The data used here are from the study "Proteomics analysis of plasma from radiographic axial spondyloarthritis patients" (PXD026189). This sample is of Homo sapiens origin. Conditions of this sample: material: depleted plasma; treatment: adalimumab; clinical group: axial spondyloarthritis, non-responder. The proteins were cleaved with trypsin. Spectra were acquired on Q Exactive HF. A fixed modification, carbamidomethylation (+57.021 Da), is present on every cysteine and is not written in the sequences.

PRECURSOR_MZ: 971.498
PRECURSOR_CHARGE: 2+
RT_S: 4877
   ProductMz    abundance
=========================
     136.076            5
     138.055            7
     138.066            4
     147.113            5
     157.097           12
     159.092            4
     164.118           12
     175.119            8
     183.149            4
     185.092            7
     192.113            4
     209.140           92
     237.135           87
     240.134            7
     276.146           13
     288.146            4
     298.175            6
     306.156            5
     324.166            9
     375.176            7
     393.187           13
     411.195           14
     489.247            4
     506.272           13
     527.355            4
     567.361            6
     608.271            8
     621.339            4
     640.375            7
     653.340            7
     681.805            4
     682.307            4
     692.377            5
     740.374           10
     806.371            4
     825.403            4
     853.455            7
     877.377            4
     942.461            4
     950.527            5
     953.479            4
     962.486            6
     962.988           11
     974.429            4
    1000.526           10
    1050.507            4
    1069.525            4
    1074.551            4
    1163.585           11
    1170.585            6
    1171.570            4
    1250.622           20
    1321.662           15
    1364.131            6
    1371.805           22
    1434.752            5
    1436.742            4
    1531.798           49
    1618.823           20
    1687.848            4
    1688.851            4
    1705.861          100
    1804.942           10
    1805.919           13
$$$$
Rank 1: HVSSPLASYFLSFPYAR (confidence 0.99)
Modified residues: none
Elemental formula: C93H132N22O24
Calculated mass: 1940.9785 Da
Bonds covered: 14 of 16
Organism: Homo sapiens
Order taken from the database: P14-A16
Interpreted peaks: 136.076 -> Y immonium; 157.097 -> internal SP-CO; 175.119 -> y1; 185.092 -> internal SP; 209.140 -> a2; 237.135 -> b2; 298.175 -> internal SPL; 306.156 -> b3-H2O; 324.166 -> b3; 393.187 -> b4-H2O; 411.195 -> b4; 489.247 -> y4-NH3; 506.272 -> y4; 621.339 -> b6; 653.340 -> y5; 692.377 -> b7; 740.374 -> y6; 853.455 -> y7; 942.461 -> b9; 962.486 -> p-H2O(2+); 962.988 -> p-NH3(2+); 1000.526 -> y8; 1163.585 -> y9; 1250.622 -> y10; 1321.662 -> y11; 1434.752 -> y12; 1436.742 -> b13; 1531.798 -> y13; 1618.823 -> y14; 1687.848 -> y15-H2O; 1688.851 -> y15-NH3; 1705.861 -> y15; 1804.942 -> y16